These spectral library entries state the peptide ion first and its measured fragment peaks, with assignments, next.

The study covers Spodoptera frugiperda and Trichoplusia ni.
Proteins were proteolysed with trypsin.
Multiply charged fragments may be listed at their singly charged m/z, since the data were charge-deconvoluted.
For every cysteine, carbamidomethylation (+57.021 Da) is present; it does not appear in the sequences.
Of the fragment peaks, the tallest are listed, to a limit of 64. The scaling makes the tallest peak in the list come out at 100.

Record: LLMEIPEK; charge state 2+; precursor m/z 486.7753
120.081 5
129.102 3 y1-H2O+
134.107 3
136.024 3
147.113 5 y1+
147.397 14
152.487 3
170.078 3
178.008 4
183.149 4
199.180 61 a2+
215.137 4
227.103 6 internal PE
227.176 20 b2+
261.091 7 internal ME
276.154 4 y2+
341.183 4
373.208 100 y3+
615.333 6 y5+
746.378 61 y6+
859.457 20 y7+
Confidence: confident, 99%

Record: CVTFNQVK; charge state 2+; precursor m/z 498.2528
120.081 10 immonium F
129.103 6 y1-H2O+
130.087 3 y1-NH3+
133.043 5 a1+
136.076 1
141.102 3
147.113 11 y1+
155.093 1
169.098 2
175.119 7
177.102 4
178.211 2
187.090 1
205.097 4
207.088 4
215.085 5
224.115 2
232.112 42 a2+
235.082 3
243.109 4
246.181 1 y2+
252.110 13
260.108 5 b2+
276.171 1
294.181 22
317.134 1
335.146 1
352.163 1
354.214 5
361.157 1 b3+
371.241 16
380.192 1
390.176 1 internal FNQ
396.704 1
399.146 1
424.737 1
441.253 1
448.760 1
484.324 5
488.283 5 y4+
489.266 1
491.228 4 internal TFNQ
512.228 3
561.320 1
597.410 9
625.310 5
635.349 6 y5+
680.449 18
719.379 2 y6-NH3+
736.399 37 y6+
744.445 5
777.462 1
794.489 37
805.454 5
835.462 3 y7+
858.491 17
869.458 4
914.526 9
931.547 35
978.521 6
995.541 100
Confidence: confident, 99%

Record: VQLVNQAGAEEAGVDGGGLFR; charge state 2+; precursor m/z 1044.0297
125.592 5
131.049 5
131.522 5
157.401 6
175.118 8 y1+
178.234 23
197.552 6
201.913 6
204.954 6
228.135 70 b2+
242.026 7
284.430 8
341.219 43 b3+
577.192 9
606.341 60 y6+
721.366 11 y7+
725.350 9
877.447 11 y9+
948.486 14 y10+
1000.538 25
1026.530 8
1056.775 8
1063.376 9
1077.532 21 y11+
1206.596 14 y12+
1334.626 100 y14+
1405.677 86 y15+
1516.740 11
1533.722 11 y16+
1647.780 78 y17+
Confidence: confident, 99%